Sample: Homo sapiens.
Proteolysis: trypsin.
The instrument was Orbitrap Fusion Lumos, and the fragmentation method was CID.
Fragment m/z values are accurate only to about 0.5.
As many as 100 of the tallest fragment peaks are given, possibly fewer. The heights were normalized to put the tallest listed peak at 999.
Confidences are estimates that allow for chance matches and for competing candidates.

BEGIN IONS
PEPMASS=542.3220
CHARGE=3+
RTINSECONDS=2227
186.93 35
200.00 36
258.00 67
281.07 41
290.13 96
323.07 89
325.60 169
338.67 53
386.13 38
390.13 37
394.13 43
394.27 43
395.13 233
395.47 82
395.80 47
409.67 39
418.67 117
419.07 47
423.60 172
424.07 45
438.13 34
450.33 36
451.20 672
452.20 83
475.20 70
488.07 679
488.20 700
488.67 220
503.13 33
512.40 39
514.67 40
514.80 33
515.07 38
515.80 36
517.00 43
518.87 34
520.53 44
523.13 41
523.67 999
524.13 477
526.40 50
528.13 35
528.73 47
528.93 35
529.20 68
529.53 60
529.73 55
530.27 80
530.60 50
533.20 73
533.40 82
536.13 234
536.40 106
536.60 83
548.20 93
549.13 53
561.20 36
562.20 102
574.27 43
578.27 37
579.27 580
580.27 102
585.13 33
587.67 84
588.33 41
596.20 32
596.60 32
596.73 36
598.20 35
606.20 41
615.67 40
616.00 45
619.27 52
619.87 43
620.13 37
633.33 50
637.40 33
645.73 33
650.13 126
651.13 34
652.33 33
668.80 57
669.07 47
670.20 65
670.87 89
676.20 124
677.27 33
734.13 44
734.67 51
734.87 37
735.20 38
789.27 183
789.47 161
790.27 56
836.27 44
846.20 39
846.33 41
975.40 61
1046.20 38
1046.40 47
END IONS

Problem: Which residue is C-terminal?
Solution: K, that is, lysine.

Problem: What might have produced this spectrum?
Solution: [+304.2071]-SANVLGEAQK[+304.2071]
Confidence: 99%
Runners-up: none close

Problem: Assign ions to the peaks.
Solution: 523.67 = b8 2+, 488.20 = b7 2+, 451.20 = y1, 579.27 = y2, 395.13 = b5 2+, 789.27 = b5, 423.60 = b6 2+, 325.60 = y3 2+, 650.13 = y3, 676.20 = b4, 418.67 = y5 2+, 536.40 = precursor-H2O 3+, 562.20 = y2-NH3, 580.27 = y2 iso1, 290.13 = y2 2+, 587.67 = b9 2+, 452.20 = y1 iso1, 975.40 = b7, 1046.40 = b8, 836.27 = y5, 846.33 = b6, 651.13 = y3 iso1, 677.27 = b4 iso1

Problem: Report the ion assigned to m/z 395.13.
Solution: The peak at m/z 395.13 comes from b5 2+, that is, the first 5 residues (SANVL), charge 2+.

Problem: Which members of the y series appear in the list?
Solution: y1, y2, y3 and y5.